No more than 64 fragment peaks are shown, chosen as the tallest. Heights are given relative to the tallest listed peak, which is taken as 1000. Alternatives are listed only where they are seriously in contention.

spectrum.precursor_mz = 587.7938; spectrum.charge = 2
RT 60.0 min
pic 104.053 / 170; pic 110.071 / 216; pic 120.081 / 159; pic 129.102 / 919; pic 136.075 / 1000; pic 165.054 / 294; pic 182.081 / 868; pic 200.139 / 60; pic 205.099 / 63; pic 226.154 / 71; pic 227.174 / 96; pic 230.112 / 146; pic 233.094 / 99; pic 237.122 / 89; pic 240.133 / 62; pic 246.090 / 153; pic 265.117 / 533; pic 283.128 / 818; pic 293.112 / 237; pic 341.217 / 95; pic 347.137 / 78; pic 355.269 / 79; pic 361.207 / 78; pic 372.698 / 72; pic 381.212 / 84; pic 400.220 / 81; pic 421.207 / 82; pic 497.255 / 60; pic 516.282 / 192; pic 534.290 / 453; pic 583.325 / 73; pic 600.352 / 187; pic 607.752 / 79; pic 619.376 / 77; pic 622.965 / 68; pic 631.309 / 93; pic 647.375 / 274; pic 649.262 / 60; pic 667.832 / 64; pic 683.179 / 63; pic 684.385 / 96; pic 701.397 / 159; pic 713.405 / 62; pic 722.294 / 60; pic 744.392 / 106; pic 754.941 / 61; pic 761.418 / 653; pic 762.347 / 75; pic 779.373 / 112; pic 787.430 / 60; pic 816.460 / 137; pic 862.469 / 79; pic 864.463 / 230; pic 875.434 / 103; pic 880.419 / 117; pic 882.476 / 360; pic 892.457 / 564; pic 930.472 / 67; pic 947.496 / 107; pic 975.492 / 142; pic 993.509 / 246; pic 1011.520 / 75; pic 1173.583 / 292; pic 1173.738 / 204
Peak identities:
m/z 182.08: y(1)
m/z 283.13: y(2)
m/z 882.48: y(7)
m/z 1011.52: y(8)
m/z 293.11: b(2)
m/z 421.21: b(3)
m/z 534.29: b(4)
m/z 647.38: b(5)
m/z 761.42: b(6)
m/z 381.21: b(6)(2+)
m/z 892.46: b(7)
m/z 993.51: b(8)
m/z 497.26: b(8)(2+)
m/z 864.46: y(7)-H2O
m/z 516.28: b(4)-H2O
m/z 744.39: b(6)-NH3
m/z 372.70: b(6)-NH3(2+)
m/z 875.43: b(7)-NH3
m/z 975.49: b(8)-H2O
m/z 265.12: a(2)
m/z 619.38: a(5)
m/z 205.10: MT-CO internal
m/z 227.17: LI internal
m/z 233.09: MT internal
m/z 246.09: NM internal
m/z 341.22: LIN internal
m/z 347.14: NMT internal
m/z 355.27: KLI internal
m/z 104.05: imm(M)
m/z 136.08: imm(Y)
Candidates, best first:
- YEKLINMTY: 99%
Mods: none
Calculated monoisotopic mass: 1173.5740 Da
Matched intensity: 64%
Bonds covered: 8 of 8
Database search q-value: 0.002
Source protein: MAP kinase-activating death domain protein (MADD, Q8WXG6)

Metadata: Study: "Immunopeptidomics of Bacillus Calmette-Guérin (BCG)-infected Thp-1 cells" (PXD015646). No protease digestion was performed before the peptides were measured. The instrument used was Orbitrap Fusion Lumos.